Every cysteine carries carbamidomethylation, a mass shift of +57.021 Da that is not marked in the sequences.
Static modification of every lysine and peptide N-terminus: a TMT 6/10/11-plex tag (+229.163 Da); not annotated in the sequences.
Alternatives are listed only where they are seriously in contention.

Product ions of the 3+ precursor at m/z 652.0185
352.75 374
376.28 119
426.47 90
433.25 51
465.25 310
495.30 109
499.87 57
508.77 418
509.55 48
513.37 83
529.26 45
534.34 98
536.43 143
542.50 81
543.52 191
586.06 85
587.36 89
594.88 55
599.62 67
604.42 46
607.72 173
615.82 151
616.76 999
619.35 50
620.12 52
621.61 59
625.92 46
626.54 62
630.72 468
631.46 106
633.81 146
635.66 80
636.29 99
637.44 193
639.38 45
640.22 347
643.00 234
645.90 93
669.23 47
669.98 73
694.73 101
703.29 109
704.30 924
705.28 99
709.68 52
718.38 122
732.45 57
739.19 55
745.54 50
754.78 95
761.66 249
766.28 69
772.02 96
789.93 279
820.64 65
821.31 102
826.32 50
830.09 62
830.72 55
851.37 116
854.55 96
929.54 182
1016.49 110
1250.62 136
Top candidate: SIVTAEVSSM[Oxidation]PACK
Match probability: 99%
Modifications: oxidation on M10 | Formula: C77[13C]8H146N18[15N]2O27S2 | Precursor mass error: +1.0 ppm | Intensity explained: 50% | Backbone bonds with an ion: 7 of 13 | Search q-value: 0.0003 | Protein: Trafficking protein particle complex subunit 6B (Trappc6b, Q9D289) | Protein positions: 137-150 | Organism: Mus musculus | Measured neutral mass: 1953.034 Da | Order not fixed by the main ion series: S1-V3, T4-V7, P11-A12
Marked peaks: 616.76 (b10-H2O 2+), 704.30 (y4), 508.77 (b8 2+), 352.75 (y4 2+), 465.25 (b7 2+), 789.93 (b13 2+), 543.52 (b9-H2O 2+), 929.54 (b7), 536.43 (y2), 1250.62 (b10), 376.28 (y1), 851.37 (y5), 1016.49 (b8), 705.28 (y4 M+1), 426.47 (y5 2+), 513.37 (y7 2+), 499.87 (b8-H2O 2+), 625.92 (b10 2+), 529.26 (b3)

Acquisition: Origin (species): Mus musculus. Sample conditions: material: liver; strain: Collaborative Cross inbred strains (mixed); mixed: 10 Collaborative Cross mice of both sexes plus pooled reference channel. Proteolysis was carried out with trypsin. Which instrument and fragmentation? Orbitrap Fusion Lumos and CID. The fragment scans are low resolution (about ±0.5 m/z).